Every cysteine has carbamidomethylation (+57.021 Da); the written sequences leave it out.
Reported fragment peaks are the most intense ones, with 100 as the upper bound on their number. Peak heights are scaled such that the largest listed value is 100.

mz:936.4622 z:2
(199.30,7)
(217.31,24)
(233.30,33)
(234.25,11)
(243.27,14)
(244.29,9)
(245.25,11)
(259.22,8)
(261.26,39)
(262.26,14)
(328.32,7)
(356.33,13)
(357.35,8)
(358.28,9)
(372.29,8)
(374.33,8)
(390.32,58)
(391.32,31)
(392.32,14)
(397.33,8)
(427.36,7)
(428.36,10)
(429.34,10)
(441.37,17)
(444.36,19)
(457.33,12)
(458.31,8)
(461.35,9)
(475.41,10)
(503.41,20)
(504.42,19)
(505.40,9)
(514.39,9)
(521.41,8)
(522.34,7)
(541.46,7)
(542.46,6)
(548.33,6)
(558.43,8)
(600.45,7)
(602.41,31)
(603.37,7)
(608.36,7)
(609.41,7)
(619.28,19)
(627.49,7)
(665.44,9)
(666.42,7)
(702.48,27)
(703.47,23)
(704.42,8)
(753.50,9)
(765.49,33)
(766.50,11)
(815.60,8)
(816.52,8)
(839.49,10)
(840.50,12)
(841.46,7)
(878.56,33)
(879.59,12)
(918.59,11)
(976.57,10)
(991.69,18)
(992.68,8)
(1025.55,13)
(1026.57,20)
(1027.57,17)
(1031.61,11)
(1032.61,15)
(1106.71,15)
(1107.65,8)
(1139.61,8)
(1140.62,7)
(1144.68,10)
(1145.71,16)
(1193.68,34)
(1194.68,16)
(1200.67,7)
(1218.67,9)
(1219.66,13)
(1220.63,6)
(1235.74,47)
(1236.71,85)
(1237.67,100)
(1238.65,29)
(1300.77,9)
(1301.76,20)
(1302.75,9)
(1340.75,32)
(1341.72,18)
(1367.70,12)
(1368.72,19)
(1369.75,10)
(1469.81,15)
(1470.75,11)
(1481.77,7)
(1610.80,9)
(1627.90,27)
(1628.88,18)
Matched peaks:
1193.68: y11
878.56: y8
765.49: y7
1340.75: y12
602.41: y6
1627.90: y15
217.31: a2
444.36: y4
1341.72: y12 M+1
991.69: y9
1628.88: y15 M+1
1194.68: y11 M+1
1469.81: y13
1106.71: y10
879.59: y8 M+1
1470.75: y13 M+1
245.25: b2
976.57: b9-H2O
514.39: b5-H2O
1610.80: y15-NH3
992.68: y9 M+1
603.37: y6 M+1
427.36: y4-NH3
Leading candidate: MIGTEFSDILYGTPTAR
Conf.: 99%
Monoisotopic mass: 1870.9135 Da
Mass error: -2.0 ppm
Share of listed intensity explained: 26%
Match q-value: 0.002
Precursor neutral mass: 1870.910 Da
Termini: one end was not made by the enzyme
Order taken from the database: M1-I2, G3-T4, G12-T13, P14-R17

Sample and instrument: Sample conditions: organism: enrichment culture (Acetobacterium wieringae and Comamonas sp.); material: cells; medium: H2/bicarbonate minimal medium; treatment: isoprene; time: 10 days. The enzyme used for digestion was trypsin. Instrument and fragmentation method: Orbitrap Fusion Lumos, HCD. The fragment scans are low resolution (about ±0.5 m/z).